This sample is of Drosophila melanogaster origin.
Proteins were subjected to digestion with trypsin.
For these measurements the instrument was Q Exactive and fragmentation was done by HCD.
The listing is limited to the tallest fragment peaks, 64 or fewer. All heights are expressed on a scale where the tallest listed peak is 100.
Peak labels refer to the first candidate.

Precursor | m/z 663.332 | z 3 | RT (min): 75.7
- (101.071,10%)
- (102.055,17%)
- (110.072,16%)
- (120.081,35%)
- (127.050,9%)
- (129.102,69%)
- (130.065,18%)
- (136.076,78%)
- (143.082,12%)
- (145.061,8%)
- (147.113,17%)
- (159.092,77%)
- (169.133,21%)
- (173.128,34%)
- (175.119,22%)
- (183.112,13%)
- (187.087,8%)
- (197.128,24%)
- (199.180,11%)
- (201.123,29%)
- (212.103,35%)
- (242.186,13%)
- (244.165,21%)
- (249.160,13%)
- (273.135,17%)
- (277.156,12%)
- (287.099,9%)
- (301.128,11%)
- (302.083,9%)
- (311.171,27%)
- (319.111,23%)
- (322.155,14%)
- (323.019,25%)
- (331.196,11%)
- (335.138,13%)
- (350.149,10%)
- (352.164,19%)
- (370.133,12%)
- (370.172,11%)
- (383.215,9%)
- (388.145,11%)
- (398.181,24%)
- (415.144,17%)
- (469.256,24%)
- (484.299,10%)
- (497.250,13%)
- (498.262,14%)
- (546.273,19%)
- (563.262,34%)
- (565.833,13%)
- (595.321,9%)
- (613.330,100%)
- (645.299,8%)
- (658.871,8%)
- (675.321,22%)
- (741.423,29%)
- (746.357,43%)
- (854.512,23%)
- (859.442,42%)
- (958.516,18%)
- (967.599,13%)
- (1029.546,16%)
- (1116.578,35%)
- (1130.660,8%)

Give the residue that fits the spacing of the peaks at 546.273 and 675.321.
A gap of 129.048 fits glutamate (E), residue mass 129.043.

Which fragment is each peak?
175.119: y1 +R | 383.215: y3 +AH | 546.273: y4 +Y | 675.321: y5 +E | 746.357: y6 +A | 859.442: y7 +L | 958.516: y8 +V | 1029.546: y9 +A | 1116.578: y10 +S | 201.123: b2 +LS | 183.112: b2-H2O | 173.128: a2 | 415.144: int PSDD | 102.055: imm. E | 110.072: imm. H | 136.076: imm. Y

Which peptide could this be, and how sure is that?
LSSGPSDDISAVLAEYAHR
Assignment confidence: secure
Other candidates: none in contention

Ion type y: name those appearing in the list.
y1, y3, y4, y5, y6, y7, y8, y9 and y10.